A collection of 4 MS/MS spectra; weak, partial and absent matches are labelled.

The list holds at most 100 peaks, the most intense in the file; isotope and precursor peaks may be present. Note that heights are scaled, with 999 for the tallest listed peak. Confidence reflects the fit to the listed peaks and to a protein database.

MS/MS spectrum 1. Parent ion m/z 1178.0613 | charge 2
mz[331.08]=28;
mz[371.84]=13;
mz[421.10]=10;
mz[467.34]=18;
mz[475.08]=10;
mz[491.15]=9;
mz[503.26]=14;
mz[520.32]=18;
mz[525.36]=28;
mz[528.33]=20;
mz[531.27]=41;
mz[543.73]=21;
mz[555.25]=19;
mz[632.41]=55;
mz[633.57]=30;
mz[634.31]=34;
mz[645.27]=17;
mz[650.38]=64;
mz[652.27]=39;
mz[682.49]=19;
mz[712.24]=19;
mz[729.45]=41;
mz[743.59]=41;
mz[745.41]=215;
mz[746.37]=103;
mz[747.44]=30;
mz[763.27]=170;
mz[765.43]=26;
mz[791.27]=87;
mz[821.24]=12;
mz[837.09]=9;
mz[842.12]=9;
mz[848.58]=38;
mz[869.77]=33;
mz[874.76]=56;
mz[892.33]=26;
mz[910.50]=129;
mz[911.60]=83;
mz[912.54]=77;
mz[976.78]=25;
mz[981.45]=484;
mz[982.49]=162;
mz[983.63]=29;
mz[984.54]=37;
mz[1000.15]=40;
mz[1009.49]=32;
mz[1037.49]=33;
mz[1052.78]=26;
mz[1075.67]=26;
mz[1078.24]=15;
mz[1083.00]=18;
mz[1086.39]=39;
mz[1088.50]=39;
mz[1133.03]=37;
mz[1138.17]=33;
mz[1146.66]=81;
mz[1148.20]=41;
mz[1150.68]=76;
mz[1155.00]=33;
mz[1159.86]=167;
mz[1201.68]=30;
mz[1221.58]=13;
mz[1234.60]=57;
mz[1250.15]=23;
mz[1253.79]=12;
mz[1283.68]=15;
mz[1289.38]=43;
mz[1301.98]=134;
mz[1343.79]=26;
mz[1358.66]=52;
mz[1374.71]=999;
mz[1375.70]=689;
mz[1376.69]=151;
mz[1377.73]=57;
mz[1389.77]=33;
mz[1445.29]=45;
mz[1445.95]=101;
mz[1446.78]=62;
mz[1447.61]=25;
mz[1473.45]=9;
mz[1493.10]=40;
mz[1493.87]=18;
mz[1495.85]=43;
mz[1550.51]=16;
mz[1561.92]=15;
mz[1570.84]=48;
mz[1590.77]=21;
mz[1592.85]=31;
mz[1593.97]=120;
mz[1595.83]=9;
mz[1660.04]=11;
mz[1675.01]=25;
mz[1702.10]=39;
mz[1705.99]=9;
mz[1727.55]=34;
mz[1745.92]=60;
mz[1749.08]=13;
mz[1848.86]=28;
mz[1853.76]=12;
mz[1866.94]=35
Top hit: (carb)-FMVQTIFAPPNTSDMEAVWK - 80%; or (carb)-FMVQTIFAPPNTSMDEAVWK - 10%
Neutral mass: 2354.108 Da
Peaks accounted for for the leading candidate: 1374.71 = y(12) | 1375.70 = y(12) 13C | 981.45 = b(8) | 745.41 = b(6)-H2O or y(6)-H2O | 763.27 = y(6) or b(6) | 982.49 = b(8) 13C | 910.50 = b(7) | 1445.95 = y(13) | 911.60 = b(7) 13C | 650.38 = b(5) | 1446.78 = y(13) 13C | 531.27 = b(4)-H2O

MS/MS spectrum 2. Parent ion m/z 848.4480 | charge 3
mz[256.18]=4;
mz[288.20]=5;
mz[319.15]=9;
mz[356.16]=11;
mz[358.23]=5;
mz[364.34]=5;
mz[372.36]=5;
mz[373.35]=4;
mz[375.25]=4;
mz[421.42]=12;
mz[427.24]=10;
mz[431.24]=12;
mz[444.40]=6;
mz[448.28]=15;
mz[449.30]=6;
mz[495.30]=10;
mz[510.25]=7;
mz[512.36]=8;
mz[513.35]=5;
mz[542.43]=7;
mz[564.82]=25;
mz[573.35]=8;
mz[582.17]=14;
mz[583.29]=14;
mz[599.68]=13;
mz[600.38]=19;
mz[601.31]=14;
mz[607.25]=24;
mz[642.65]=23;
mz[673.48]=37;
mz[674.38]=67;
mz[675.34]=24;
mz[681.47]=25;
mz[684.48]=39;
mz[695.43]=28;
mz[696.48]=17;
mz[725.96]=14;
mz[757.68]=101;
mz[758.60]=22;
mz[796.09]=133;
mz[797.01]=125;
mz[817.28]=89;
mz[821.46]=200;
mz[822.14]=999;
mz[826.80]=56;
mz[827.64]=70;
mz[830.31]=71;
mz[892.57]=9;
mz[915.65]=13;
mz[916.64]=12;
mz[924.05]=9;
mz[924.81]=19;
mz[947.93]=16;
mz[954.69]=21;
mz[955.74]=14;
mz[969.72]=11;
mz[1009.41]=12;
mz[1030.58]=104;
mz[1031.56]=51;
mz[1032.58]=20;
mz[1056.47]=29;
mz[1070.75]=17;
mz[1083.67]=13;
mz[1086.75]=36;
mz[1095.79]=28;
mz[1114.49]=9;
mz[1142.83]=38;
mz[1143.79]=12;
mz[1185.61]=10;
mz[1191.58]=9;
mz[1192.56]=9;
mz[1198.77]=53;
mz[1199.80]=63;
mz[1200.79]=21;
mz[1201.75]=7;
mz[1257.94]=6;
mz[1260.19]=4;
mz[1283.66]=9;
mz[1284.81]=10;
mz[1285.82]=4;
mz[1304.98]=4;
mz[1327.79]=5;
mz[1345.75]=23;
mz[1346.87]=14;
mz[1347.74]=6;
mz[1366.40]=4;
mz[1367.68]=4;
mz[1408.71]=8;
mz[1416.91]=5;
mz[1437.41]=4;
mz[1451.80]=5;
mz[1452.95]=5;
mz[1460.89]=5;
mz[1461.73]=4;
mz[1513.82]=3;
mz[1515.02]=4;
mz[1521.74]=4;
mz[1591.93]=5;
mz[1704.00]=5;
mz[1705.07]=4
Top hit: (cam)-GSRPLLSFDPAFDELPHYALLK - 40%
Neutral mass: 2542.322 Da
Peaks accounted for: 1030.58 = b(9) | 757.68 = y(13)++ | 1031.56 = b(9) 13C | 1142.83 = b(20)++ | 681.47 = b(6) | 607.25 = y(5) | 954.69 = y(8) | 955.74 = y(8) 13C

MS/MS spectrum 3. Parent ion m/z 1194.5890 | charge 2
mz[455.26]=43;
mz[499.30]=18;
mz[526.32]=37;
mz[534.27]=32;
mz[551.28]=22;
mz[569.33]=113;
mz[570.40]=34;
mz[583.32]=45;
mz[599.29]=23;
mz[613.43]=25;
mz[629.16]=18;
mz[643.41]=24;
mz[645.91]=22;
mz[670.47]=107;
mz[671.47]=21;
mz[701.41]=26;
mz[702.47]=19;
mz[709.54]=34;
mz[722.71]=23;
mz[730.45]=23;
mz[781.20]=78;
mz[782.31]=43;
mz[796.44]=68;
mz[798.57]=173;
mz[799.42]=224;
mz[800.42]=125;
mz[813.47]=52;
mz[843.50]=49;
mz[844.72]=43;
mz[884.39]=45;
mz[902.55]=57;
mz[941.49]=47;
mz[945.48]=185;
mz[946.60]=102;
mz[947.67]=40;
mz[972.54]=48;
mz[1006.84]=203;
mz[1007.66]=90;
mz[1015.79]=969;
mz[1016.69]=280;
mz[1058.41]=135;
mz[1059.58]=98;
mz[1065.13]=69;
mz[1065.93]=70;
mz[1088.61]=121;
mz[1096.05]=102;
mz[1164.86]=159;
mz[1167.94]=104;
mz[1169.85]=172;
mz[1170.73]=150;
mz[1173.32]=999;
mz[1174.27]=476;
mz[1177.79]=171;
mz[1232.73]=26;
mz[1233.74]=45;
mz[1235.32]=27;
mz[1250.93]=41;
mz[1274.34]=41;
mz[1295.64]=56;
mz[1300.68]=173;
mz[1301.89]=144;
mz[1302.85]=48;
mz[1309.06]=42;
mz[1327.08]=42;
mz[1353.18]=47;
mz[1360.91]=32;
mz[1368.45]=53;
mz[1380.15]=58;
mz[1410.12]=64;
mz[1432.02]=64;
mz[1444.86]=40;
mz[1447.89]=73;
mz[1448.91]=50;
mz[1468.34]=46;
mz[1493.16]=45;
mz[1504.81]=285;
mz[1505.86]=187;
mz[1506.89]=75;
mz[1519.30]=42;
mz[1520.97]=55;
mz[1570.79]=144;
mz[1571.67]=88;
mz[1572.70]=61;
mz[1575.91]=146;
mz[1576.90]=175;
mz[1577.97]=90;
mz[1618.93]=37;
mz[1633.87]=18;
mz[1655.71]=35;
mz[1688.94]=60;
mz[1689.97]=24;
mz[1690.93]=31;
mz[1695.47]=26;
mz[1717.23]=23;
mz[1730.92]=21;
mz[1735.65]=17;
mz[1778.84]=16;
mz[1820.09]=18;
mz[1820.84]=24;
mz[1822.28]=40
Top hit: (carb)-SEVPEDLAGFIELFQTPSHTK - 85%
Modified residues: carbamylation on the N-terminus
Calculated mass: 2387.1645 Da
Explained intensity: 40%
Source protein: Proliferation marker protein Ki-67 (MKI67, P46013)
Neutral mass: 2387.163 Da
Peaks accounted for: 1015.79 = y(18)++ | 1504.81 = y(13) | 1006.84 = y(18)-H2O++ | 1505.86 = y(13) 13C | 945.48 = y(8) | 1576.90 = y(14) 13C | 798.57 = y(7) | 1300.68 = y(11) | 1575.91 = y(14) | 1058.41 = y(9) | 1088.61 = b(10) | 569.33 = y(5) | 670.47 = y(6) | 946.60 = y(8) 13C | 1059.58 = y(9) 13C | 1447.89 = y(12) | 1065.13 = y(19)++ | 1688.94 = y(15) | 902.55 = y(16)++ | 813.47 = b(7) | 1448.91 = y(12) 13C | 941.49 = b(9) | 884.39 = b(8) | 455.26 = y(4)-NH3 | 570.40 = y(5) 13C | 1689.97 = y(15) 13C | 551.28 = y(5)-H2O | 671.47 = y(6) 13C | 1820.09 = b(16)

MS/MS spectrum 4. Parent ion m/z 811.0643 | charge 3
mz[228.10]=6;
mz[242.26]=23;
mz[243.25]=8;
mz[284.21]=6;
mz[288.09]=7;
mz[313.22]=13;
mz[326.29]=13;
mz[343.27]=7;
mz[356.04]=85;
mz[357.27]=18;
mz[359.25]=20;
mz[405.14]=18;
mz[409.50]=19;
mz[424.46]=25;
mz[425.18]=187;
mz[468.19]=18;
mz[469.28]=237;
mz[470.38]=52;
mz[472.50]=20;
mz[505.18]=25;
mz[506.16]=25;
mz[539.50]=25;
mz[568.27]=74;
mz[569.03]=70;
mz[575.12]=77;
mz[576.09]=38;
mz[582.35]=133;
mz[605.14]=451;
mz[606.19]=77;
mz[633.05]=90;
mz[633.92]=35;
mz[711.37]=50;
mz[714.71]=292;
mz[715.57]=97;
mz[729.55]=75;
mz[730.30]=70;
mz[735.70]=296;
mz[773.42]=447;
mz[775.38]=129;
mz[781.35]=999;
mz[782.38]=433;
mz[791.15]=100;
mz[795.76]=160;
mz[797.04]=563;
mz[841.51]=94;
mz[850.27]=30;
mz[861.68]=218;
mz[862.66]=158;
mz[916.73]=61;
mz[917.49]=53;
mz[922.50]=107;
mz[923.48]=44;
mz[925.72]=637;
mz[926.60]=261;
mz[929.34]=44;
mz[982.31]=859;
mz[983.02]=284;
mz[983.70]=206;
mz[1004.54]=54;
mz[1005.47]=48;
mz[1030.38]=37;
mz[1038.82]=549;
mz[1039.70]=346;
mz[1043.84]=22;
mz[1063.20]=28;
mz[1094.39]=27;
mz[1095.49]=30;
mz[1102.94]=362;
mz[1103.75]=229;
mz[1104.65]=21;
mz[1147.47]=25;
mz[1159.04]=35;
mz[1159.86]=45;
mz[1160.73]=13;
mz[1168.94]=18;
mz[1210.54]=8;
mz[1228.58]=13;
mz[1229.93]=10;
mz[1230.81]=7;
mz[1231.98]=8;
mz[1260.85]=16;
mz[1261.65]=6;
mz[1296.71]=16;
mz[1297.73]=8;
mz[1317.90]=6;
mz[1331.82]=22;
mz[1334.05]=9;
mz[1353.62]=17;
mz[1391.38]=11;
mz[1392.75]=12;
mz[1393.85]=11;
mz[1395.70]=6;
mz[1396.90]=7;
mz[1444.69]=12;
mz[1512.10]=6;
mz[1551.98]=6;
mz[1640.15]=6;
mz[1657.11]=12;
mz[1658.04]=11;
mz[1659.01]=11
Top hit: (carb)-ALQLLQMYYEGRFPC(cam)LEEK - 85%
Modified residues: carbamylation on the N-terminus and carbamidomethylation on C15
Calculated mass: 2430.1712 Da
Explained intensity: 46%
Source protein: RNA cytidine acetyltransferase (NAT10, Q9H0A0)
Neutral mass: 2430.171 Da
Peaks accounted for: 982.31 = y(15)++ | 925.72 = y(14)++ | 1038.82 = y(16)++ | 773.42 = y(18)+++ | 1102.94 = y(17)++ | 735.70 = y(17)+++ | 714.71 = y(11)++ | 469.28 = b(4) | 861.68 = y(13)++ | 795.76 = y(12)++ | 582.35 = b(5) | 775.38 = y(6) | 922.50 = y(7) | 841.51 = b(7) | 633.05 = y(10)++ | 356.04 = b(3) or b(6)++ | 568.27 = y(9)++ | 1004.54 = b(8) | 470.38 = b(4) 13C | 923.48 = y(7) 13C | 1159.04 = y(18)++

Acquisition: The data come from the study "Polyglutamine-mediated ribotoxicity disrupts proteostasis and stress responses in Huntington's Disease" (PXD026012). Species in the dataset: Homo sapiens and Mus musculus. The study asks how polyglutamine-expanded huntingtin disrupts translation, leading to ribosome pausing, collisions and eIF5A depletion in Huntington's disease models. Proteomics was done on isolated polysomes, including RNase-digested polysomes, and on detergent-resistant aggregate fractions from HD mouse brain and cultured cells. Polysome or detergent-resistant aggregate proteins precipitated with methanol-chloroform, reduced, alkylated and trypsin digested in urea. Peptides were separated by nanoLC on a C18 EASY-Spray column and analysed by data-dependent MS/MS on a Q Exactive Plus or Orbitrap Elite. Cleaved with trypsin. MS2 resolution: low (0.5 m/z tolerance).